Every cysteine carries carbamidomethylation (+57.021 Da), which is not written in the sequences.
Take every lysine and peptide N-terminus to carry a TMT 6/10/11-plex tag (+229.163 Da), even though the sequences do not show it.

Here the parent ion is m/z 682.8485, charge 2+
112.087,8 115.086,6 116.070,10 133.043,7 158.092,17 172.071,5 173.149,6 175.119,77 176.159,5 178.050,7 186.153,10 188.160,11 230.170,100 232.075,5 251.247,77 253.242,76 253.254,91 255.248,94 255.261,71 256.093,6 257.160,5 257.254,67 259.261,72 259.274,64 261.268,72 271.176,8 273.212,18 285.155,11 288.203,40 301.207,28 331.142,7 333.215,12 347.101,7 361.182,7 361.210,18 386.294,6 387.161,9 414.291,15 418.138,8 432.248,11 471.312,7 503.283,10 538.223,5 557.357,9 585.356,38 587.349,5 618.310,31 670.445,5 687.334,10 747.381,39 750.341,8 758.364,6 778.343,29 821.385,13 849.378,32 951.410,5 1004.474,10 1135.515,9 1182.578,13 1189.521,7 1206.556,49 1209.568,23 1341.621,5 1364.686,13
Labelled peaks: 175.119 y1 | 288.203 y2 | 587.349 y5 | 747.381 y6 | 1004.474 y9 | 361.210 b1 | 432.248 b2 | 503.283 b3 | 618.310 b4 | 778.343 b5 | 849.378 b6 | 158.092 y1-NH3 | 271.176 y2-NH3 | 333.215 a1 | 750.341 a5 | 821.385 a6 | 1364.686 p | 331.142 int(CAV) | 347.101 int(ADC) | 418.138 int(AADC) | 112.087 imm(R-NH3) | 133.043 imm(C(cam)) | 230.170 cleaved tag
Candidate: MAADCAVELR
Chance of being right: 0.99
Elemental formula: C53[13C]4H98N15[15N]O18S2; Calculated monoisotopic mass: 1363.6791 Da; Intensity explained: 33%; Residues the ladder does not order: V7-E8

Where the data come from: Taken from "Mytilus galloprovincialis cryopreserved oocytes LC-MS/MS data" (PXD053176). Origin (species): Mytilus galloprovincialis. Experimental condition: material: oocytes; multiplexed conditions: seawater control, DMSO 1.5 M, ethylene glycol 1.5 M, each cryoprotectant with flash freezing or monitored slow freezing; fraction: 2. The sample was digested using trypsin. Instrument used: LTQ Orbitrap Elite.